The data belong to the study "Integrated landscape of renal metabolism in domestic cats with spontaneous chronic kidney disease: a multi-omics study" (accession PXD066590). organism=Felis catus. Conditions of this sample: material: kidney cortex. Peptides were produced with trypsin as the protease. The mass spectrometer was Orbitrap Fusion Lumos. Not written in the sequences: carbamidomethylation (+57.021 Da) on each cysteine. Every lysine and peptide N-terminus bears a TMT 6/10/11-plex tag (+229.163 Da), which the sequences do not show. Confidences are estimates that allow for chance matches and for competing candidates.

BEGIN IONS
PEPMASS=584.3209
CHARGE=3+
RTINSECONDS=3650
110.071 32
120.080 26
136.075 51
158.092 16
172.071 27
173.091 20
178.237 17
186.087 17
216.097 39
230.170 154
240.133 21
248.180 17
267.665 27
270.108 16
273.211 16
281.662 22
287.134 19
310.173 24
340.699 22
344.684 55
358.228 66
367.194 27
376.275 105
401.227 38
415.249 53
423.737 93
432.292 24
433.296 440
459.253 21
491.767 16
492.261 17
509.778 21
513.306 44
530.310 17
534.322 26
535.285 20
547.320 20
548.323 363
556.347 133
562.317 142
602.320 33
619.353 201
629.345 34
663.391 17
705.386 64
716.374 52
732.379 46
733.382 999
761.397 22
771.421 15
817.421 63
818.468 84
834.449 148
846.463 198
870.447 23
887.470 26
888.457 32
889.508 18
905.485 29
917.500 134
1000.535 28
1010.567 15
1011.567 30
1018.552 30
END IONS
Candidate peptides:
* QGFGNIATNADGK: 0.99
Modifications: only the fixed ones
Molecular formula: C70[13C]8H125N19[15N]2O24
Theoretical neutral mass: 1749.9415 Da
Precursor mass error: -0.4 ppm
Explained intensity: 78%
Bond coverage: 11 of 12
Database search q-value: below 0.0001
Protein match: Fibrinogen beta chain (FGB, A0ABI7Z0Z5)
Position in protein: 341-353
Protein's organism: Felis catus
Order not shown by the fragments: G4-N5
Peak identities:
b5 733.382
y2 433.296
y3 548.323
y4 619.353
b6 846.463
intact tag 230.170
y6 834.449
b3 562.317
b7 917.500
y1 376.275
a6 818.468
b1 358.228
a5 705.386
y6-NH3 817.421
b2 415.249
y5-NH3 716.374
internal TN 216.097
y7-NH3 888.457
b8 1018.552
y7 905.485
b8-H2O 1000.535
internal GN 172.071
imm F 120.080
a3 534.322
y7-H2O 887.470
internal AT 173.091
internal ATN 287.134
a7 889.508
internal NA 186.087
y3-H2O 530.310
internal NA-CO 158.092